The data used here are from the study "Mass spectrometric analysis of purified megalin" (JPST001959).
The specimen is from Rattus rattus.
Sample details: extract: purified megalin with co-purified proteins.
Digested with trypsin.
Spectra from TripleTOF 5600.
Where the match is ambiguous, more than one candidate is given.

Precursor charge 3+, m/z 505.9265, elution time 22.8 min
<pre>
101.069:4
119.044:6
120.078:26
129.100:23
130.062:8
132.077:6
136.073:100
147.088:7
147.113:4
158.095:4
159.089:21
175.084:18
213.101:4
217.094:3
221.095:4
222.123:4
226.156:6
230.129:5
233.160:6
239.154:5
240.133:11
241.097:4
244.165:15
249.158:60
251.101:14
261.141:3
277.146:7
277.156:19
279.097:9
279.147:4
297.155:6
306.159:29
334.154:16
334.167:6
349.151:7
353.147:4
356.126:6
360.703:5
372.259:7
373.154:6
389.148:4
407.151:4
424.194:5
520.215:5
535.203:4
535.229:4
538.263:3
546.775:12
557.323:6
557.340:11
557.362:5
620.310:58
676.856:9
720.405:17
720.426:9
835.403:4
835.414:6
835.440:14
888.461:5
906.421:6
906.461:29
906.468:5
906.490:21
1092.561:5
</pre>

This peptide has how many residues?
12 amino acid residues.

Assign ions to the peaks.
147.113 [y1] | 244.165 [y2] | 372.259 [y3] | 557.340 [y5] | 720.405 [y6] | 360.703 [y6(2+)] | 835.440 [y7] | 906.468 [y8] | 1092.561 [y9] | 546.775 [y9(2+)] | 620.310 [y10(2+)] | 676.856 [y11(2+)] | 277.156 [b2] | 226.156 [y2-H2O] | 888.461 [y8-H2O] | 538.263 [y9-NH3(2+)] | 249.158 [a2] | 251.101 [DY-CO internal] | 279.097 [DY internal] | 306.159 [FW-CO internal] | 334.154 [FW internal] | 349.151 [YGQ internal] | 520.215 [FWAD internal] | 120.078 [imm. F] | 136.073 [imm. Y] | 159.089 [imm. W]

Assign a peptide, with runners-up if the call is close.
{"YLFWADYGQKPK": "almost certain, 99%"}

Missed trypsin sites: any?
Missed sites: 0.

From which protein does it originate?
Low-density lipoprotein receptor-related protein 2 (Lrp2, P98158, Rattus norvegicus), residues 2204 to 2215; the same sequence is also encoded elsewhere (other genes: 1).